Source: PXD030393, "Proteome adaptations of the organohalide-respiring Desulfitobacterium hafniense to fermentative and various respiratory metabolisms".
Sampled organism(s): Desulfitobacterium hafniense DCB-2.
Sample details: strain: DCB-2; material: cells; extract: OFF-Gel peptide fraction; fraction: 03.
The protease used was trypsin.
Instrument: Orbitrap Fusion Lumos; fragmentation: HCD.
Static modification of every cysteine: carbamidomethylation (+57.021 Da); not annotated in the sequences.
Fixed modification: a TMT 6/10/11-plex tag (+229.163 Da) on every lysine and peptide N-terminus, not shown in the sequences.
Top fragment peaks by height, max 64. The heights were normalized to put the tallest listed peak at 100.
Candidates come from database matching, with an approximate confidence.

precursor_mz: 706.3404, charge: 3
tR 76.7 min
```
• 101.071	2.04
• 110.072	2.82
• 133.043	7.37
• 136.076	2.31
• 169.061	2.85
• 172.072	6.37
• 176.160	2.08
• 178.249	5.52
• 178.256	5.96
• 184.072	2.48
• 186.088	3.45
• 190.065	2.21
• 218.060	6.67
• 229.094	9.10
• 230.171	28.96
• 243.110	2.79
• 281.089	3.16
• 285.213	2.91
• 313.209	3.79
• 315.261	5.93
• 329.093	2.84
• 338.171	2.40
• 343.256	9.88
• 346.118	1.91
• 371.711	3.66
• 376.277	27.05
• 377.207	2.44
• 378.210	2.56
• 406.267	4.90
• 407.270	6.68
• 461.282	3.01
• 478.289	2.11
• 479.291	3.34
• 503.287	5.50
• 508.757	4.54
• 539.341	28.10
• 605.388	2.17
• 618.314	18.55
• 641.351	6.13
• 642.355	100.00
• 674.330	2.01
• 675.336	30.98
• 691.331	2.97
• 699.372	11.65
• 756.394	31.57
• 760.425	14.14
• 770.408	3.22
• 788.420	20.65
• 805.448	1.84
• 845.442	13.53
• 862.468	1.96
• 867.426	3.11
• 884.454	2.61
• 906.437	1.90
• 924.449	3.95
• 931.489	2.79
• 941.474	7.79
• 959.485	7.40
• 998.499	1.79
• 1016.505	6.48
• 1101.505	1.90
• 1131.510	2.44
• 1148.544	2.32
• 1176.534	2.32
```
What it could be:
* LCDGLGNGCGQGCYK, 0.99
Modifications: only the fixed ones; Mass error: +4.2 ppm; Share of listed intensity explained: 64%; Bond coverage: 14 of 14; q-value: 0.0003; Protein's organism: Desulfitobacterium hafniense
Peak assignments:
Imm-Q	101.071
Imm-C(cam)	133.043
Imm-Y	136.076
int. GN	172.072
int. GQ	186.088
int. GC-CO	190.065
int. GC	218.060
int. GNG	229.094
tag ion	230.171
int. GQG	243.110
a1	315.261
b1	343.256
int. CGQ	346.118
y1	376.277
b2	503.287
y2	539.341
b3	618.314
b4	675.336
y3	699.372
y4	756.394
a5	760.425
b5-H2O	770.408
b5	788.420
b6	845.442
y5-NH3	867.426
y5	884.454
y6-NH3	924.449
a7	931.489
y6	941.474
b7	959.485
b8-H2O	998.499
b8	1016.505
y7	1101.505
a9	1148.544
b9	1176.534